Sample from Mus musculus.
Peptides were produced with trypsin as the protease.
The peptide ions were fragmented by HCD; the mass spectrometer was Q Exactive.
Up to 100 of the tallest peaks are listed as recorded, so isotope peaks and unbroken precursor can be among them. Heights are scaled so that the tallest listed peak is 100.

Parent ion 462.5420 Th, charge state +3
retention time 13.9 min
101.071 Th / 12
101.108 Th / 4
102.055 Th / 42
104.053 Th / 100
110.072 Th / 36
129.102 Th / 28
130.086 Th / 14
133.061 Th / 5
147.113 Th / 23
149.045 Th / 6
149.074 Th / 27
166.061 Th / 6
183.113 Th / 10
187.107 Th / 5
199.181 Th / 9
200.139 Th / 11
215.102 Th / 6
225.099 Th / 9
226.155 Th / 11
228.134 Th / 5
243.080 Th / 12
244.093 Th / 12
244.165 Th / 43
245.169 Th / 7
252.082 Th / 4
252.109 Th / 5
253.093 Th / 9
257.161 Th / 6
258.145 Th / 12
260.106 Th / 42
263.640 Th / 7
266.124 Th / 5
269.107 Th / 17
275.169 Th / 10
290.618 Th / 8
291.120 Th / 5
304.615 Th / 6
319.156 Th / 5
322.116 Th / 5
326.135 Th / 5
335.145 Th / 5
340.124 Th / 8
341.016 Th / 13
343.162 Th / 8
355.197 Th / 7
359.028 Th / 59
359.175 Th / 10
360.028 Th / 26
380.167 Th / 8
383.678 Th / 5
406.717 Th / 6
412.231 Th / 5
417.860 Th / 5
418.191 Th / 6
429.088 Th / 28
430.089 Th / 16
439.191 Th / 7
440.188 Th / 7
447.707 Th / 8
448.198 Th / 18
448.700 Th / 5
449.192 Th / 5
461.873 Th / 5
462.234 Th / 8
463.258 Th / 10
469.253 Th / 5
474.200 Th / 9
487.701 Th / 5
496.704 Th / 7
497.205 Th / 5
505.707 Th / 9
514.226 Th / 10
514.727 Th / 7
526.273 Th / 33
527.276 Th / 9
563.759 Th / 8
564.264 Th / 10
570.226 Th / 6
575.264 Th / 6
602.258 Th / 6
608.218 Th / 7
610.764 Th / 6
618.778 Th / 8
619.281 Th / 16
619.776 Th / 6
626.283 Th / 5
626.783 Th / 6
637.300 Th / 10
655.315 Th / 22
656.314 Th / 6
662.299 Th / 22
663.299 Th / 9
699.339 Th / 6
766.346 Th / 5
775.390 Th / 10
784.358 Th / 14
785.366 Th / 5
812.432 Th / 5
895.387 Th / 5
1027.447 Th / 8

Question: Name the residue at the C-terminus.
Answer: K = lysine.

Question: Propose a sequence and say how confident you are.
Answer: MQVDQEEGGHQK 0.99

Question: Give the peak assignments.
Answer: 101.071: imm(Q) | 101.108: imm(K) | 102.055: imm(E) | 104.053: imm(M) | 110.072: imm(H) | 129.102: y1-18 | 130.086: y1-17 | 147.113: y1 | 187.107: VD-28 internal | 200.139: QV-28 internal | 215.102: VD internal | 228.134: QV internal | 243.080: b2-17 | 244.093: DQ internal | 252.109: GGH internal | 257.161: y2-18 | 258.145: y2-17 | 260.106: b2 | 263.640: y5(2+) | 266.124: HQ internal | 275.169: y2 | 319.156: y6-18(2+) | 343.162: QVD internal | 359.175: b3 | 380.167: GGHQ internal | 383.678: y7-18(2+) | 412.231: y3 | 447.707: y8-18(2+) | 448.198: y8-17(2+) | 448.700: y8-17(2+) isotope | 469.253: y4 | 474.200: b4 | 505.707: y9-17(2+) | 514.226: y9(2+) | 514.727: y9(2+) isotope | 526.273: y5 | 527.276: y5 isotope | 563.759: y10(2+) | 564.264: y10(2+) isotope | 602.258: b5 | 618.778: y11-18(2+) | 619.281: y11-17(2+) | 637.300: y6-18 | 655.315: y6 | 656.314: y6 isotope | 766.346: y7-18 | 784.358: y7 | 785.366: y7 isotope | 895.387: y8-17 | 1027.447: y9

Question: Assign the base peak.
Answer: At m/z 104.053: imm(M), corresponding to the immonium ion of methionine.

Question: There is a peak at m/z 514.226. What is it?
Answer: The identity of the m/z 514.226 peak is y9(2+): the last 9 residues (DQEEGGHQK), charge 2+.

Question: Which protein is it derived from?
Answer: Heat shock 70 kDa protein 4L (Hspa4l, P48722), residues 528 to 539.

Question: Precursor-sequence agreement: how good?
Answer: With a calculated m/z of 462.5420, the error comes to 0.0 ppm.